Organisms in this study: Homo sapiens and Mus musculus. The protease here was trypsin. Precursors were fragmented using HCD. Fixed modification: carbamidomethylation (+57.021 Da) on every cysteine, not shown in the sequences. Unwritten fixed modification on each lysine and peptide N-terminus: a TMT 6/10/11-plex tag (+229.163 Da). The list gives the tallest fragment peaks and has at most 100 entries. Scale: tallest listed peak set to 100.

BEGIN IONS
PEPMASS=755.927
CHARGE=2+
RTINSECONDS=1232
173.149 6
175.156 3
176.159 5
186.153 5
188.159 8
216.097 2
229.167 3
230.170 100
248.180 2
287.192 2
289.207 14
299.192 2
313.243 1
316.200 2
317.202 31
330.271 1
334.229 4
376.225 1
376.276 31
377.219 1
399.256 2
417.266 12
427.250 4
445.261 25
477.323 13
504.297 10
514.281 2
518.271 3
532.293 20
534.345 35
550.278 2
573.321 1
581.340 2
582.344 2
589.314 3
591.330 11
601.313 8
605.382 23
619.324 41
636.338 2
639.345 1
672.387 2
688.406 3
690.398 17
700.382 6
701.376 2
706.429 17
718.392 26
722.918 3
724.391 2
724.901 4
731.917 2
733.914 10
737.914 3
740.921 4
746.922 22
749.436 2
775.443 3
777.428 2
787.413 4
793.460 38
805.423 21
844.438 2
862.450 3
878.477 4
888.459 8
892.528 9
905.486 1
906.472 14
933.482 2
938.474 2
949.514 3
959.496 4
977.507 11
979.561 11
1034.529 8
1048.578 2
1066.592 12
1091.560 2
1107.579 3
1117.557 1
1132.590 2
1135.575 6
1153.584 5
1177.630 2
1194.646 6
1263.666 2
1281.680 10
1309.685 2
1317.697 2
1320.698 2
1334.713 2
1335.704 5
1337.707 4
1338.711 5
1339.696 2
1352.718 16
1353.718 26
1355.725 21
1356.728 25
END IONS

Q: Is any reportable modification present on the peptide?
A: None.

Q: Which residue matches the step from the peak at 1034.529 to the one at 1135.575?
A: The two peaks differ by 101.046; this matches threonine (T), residue mass 101.048.

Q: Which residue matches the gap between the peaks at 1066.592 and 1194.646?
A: The distance between the peaks is 128.054, which fits the residue mass of glutamine (Q), 128.059.

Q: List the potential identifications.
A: SQSSVSTAGTK
ID confidence: almost certain

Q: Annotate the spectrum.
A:
230.170	cleaved tag
619.324	b4
793.460	y6
534.345	y3
376.276	y1
317.202	b1
718.392	b5
445.261	b2
605.382	y4
746.922	precursor-H2O++
805.423	b6
532.293	b3
706.429	y5
690.398	a5
289.207	a1
906.472	b7
477.323	y2
1066.592	y9
417.266	a2
977.507	b8
591.330	a4
979.561	y8
504.297	a3
892.528	y7
601.313	b4-H2O
888.459	b7-H2O
1034.529	b9
700.382	b5-H2O
1135.575	b10
1194.646	y10
959.496	b8-H2O
878.477	a7
787.413	b6-H2O
427.250	b2-H2O
775.443	y6-H2O
949.514	a8
1107.579	a10
589.314	y10-NH3++
777.428	a6
1177.630	y10-NH3
216.097	internal-QS
514.281	b3-H2O
1048.578	y9-H2O
1117.557	b10-H2O

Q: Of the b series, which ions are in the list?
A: b1, b2, b3, b4, b5, b6, b7, b8, b9 and b10.

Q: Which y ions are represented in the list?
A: y1, y2, y3, y4, y5, y6, y7, y8, y9 and y10.